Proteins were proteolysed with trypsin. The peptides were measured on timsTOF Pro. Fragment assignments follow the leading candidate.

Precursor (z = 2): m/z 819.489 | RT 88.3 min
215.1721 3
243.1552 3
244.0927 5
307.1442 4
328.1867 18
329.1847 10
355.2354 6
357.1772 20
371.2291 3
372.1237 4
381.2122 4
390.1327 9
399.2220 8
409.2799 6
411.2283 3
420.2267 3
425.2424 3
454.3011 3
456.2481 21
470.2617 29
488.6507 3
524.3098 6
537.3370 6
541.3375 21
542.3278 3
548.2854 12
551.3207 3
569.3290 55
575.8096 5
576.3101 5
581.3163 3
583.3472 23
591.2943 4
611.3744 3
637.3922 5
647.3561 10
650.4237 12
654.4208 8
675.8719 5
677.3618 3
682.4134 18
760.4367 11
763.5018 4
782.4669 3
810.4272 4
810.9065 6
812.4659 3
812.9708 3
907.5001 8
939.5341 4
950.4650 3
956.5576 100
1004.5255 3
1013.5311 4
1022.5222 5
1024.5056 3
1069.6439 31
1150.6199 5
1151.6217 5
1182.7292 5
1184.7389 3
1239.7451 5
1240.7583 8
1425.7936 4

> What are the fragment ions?
y(2) 307.1442, y(3) 420.2267, y(4) 548.2854, y(5) 647.3561, y(6) 760.4367, y(8) 956.5576, y(9) 1069.6439, y(10) 1182.7292, y(11) 1239.7451, b(3) 328.1867, b(4) 399.2220, b(5) 456.2481, b(6) 569.3290, b(7) 682.4134, y(8)-NH3 939.5341, y(10)-NH3²⁺ 583.3472, b(4)-H2O 381.2122, b(6)-H2O 551.3207, a(4) 371.2291, a(6) 541.3375, a(7) 654.4208, internal DAG 244.0927, internal AGII 355.2354, internal DAGI 357.1772, internal PVLV 409.2799, internal LVQL 454.3011, internal PVLVQ 537.3370, internal PVLVQL 650.4237, y(11)+i 1240.7583

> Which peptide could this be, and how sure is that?
LVDAGIIPVLVQLC[Carbamidomethyl]K 99%

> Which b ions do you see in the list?
b3, b4, b5, b6 and b7.

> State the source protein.
Protein unc-45 homolog B (EDS130_LOCUS1315, A0A814CMV4, Adineta ricciae), residues 636 to 650 (shared; other genes: 1).